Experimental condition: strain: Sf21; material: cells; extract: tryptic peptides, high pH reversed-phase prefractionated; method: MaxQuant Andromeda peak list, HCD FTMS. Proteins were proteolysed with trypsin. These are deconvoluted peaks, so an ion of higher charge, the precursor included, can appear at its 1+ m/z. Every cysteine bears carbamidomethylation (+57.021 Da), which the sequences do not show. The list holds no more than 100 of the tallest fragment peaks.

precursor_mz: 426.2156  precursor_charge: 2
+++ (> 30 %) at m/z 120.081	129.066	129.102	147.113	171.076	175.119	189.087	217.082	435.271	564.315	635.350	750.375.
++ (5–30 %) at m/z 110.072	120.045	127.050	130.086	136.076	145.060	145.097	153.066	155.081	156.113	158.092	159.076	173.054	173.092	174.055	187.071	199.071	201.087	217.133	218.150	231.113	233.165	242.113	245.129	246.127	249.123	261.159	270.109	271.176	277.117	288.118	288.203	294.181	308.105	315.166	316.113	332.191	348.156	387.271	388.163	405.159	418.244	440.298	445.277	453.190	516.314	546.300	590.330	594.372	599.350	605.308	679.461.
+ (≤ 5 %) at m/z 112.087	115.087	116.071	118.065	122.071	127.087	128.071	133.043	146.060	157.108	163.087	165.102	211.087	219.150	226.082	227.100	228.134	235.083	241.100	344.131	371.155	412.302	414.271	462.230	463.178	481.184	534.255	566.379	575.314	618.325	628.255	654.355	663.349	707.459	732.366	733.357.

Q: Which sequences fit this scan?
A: TDAEFIR, secure, 99%

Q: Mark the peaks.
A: 175.119 [y1], 288.203 [y2], 435.271 [y3], 564.315 [y4], 635.350 [y5], 750.375 [y6], 217.082 [b2], 288.118 [b3], 157.108 [y1-H2O], 158.092 [y1-NH3], 271.176 [y2-NH3], 418.244 [y3-NH3], 546.300 [y4-H2O], 618.325 [y5-NH3], 732.366 [y6-H2O], 733.357 [y6-NH3], 199.071 [b2-H2O], 270.109 [b3-H2O], 189.087 [a2], 159.076 [internal DA-CO], 173.092 [internal AE-CO], 187.071 [internal DA], 201.087 [internal AE], 233.165 [internal FI-CO], 249.123 [internal EF-CO], 261.159 [internal FI], 277.117 [internal EF], 316.113 [internal DAE], 348.156 [internal AEF], 463.178 [internal DAEF], 112.087 [imm. R-NH3], 120.081 [imm. F]